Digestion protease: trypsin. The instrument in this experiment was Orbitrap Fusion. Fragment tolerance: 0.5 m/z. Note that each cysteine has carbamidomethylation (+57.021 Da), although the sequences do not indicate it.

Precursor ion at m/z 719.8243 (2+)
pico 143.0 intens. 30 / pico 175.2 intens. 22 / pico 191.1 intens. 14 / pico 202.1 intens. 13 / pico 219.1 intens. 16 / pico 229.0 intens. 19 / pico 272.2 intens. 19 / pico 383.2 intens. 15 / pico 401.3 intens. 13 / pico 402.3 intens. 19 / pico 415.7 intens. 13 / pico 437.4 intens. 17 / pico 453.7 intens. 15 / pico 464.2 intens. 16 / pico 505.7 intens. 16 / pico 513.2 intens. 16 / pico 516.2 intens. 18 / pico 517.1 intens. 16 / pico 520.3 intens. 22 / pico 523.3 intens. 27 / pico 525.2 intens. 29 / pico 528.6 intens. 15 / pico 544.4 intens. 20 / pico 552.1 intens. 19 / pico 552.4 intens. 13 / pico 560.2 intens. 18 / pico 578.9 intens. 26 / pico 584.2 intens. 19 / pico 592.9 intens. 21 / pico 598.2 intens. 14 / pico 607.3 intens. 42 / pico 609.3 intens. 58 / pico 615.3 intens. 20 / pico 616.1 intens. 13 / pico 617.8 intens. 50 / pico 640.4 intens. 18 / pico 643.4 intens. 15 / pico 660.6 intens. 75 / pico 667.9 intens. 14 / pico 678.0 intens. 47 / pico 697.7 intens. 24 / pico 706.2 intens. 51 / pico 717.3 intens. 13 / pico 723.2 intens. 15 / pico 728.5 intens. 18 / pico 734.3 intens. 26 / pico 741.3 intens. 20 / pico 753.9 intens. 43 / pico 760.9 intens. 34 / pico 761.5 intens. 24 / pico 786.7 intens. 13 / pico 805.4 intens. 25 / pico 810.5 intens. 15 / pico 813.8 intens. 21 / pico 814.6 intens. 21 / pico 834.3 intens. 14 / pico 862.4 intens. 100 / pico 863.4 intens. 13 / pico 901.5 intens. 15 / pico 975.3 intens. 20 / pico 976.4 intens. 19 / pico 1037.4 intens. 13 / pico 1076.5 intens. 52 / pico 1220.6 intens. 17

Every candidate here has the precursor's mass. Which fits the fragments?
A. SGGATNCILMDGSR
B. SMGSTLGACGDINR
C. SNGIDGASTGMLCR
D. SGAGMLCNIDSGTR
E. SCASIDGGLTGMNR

B

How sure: 0.99
Ion assignments:
862.4: y8
1076.5: y10
734.3: y6
805.4: y7
175.2: y1
975.3: y9
402.3: y3
1220.6: y12
464.2: b5
219.1: b2
191.1: a2
1037.4: b11
863.4: y8 iso1
717.3: y6-17